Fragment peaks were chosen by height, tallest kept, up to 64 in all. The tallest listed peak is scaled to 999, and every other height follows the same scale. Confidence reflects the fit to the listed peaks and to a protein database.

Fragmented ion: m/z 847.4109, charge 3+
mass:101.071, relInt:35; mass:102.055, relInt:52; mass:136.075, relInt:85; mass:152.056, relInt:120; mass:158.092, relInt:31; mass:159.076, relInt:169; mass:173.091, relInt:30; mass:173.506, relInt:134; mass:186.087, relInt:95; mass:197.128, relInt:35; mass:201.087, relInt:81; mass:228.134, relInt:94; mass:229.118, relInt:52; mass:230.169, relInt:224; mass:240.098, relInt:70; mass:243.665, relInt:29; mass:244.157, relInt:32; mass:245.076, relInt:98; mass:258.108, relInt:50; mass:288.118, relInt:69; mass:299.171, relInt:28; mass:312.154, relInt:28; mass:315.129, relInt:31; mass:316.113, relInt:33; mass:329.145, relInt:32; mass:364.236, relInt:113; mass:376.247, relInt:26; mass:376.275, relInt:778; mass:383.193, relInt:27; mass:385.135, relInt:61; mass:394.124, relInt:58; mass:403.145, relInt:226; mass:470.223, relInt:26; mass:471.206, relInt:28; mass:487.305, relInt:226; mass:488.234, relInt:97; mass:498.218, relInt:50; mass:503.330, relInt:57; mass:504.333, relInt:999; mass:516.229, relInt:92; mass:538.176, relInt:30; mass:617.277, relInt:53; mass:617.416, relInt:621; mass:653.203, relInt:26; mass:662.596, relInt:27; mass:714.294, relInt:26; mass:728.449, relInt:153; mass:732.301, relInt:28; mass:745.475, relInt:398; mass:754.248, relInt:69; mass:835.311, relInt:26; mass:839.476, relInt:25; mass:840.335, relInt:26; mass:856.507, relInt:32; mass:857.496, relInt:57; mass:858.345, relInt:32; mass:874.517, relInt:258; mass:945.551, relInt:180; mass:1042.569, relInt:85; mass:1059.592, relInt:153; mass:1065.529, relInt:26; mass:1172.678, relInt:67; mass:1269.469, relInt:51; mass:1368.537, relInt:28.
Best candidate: SAEDLTDGSYDDVLNAEQLQK(+229.16), probability 0.99
Molecular formula: C104[13C]4H171N26[15N]O43 | Calculated monoisotopic mass: 2539.2129 Da | Precursor error: -0.8 ppm | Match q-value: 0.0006 | Measured neutral mass: 2539.211 Da
Peak assignments:
- imm(Q), 101.071
- imm(E), 102.055
- imm(Y), 136.075
- internal NA-CO, 158.092
- b2, 159.076
- internal AE-CO, 173.091
- internal NA, 186.087
- internal AE, 201.087
- internal LN, 228.134
- internal DL, 229.118
- whole tag, 230.169
- internal EQ-H2O, 240.098
- y2-NH3^2, 244.157
- internal ED, 245.076
- internal EQ, 258.108
- b3, 288.118
- internal LNA, 299.171
- internal NAE, 315.129
- internal AED, 316.113
- internal AEQ, 329.145
- y1, 376.275
- b4-H2O, 385.135
- internal YDD, 394.124
- b4, 403.145
- y2-NH3, 487.305
- a5, 488.234
- b5-H2O, 498.218
- y2, 504.333
- b5, 516.229
- b6, 617.277
- y3, 617.416
- b7-H2O, 714.294
- y4-NH3, 728.449
- b7, 732.301
- y4, 745.475
- y5-H2O, 856.507
- y5-NH3, 857.496
- b9-H2O, 858.345
- y5, 874.517
- y6, 945.551
- y7-NH3, 1042.569
- y7, 1059.592
- y8, 1172.678
- b12, 1269.469
- b13, 1368.537

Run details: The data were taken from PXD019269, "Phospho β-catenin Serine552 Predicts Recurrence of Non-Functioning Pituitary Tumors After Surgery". The sample was taken from Homo sapiens. Conditions of this sample: material: pituitary tumour tissue; clinical group: non-functioning pituitary tumour; extract: TiO2 phosphopeptide enrichment; tmt channels: non-invasive/non-recurrent (126), invasive (127, 129), recurrent (130); fraction: bRPLC fraction 3. Proteins were proteolysed with trypsin. The mass spectrometer used was LTQ Orbitrap, with HCD as the fragmentation method.